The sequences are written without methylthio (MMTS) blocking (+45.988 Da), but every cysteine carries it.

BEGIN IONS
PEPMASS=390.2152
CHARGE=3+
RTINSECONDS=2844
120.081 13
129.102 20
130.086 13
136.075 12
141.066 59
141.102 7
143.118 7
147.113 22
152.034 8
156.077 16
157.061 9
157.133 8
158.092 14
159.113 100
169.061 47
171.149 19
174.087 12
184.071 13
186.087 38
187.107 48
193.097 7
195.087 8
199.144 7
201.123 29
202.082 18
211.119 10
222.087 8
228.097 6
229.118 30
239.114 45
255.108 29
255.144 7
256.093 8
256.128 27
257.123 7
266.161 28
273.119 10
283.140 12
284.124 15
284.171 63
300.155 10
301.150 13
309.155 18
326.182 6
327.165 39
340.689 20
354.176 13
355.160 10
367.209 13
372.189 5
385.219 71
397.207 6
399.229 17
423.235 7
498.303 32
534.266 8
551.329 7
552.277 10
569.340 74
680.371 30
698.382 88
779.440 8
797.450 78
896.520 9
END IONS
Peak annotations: 129.102 y1-H2O; 130.086 y1-NH3; 147.113 y1; 158.092 a2; 159.113 int SV-CO; 169.061 b2-NH3; 171.149 int VV-CO; 174.087 int NS-CO; 184.071 int NS-H2O; 186.087 b2; 187.107 int SV; 199.144 int VV; 201.123 int VE-CO; 202.082 int NS; 211.119 int TH-CO; 229.118 int VE; 239.114 int TH; 255.108 b3-H2O; 256.093 b3-NH3; 266.161 y2-H2O; 273.119 b3; 283.140 int NSV-H2O; 284.171 y2; 300.155 int VEA; 301.150 int NSV; 340.689 y6-H2O++; 354.176 b4-H2O; 355.160 b4-NH3; 367.209 y3-H2O; 372.189 b4; 385.219 y3; 399.229 y7++; 423.235 int AITH; 498.303 y4; 551.329 y5-H2O; 569.340 y5; 680.371 y6-H2O; 698.382 y6; 779.440 y7-H2O; 797.450 y7; 896.520 y8
Candidate sequences:
* ANSVVEAITHK, 99%
Modifications: none
Calculated mass: 1167.6248 Da
Backbone bonds with an ion: 9 of 10
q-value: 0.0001
Precursor neutral mass: 1167.624 Da
Order not shown by the fragments: A1-N2

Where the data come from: The material is from Marchantia polymorpha. Enzymatic digestion was performed using trypsin. Spectra were acquired by HCD fragmentation; the instrument was Orbitrap Exploris 480.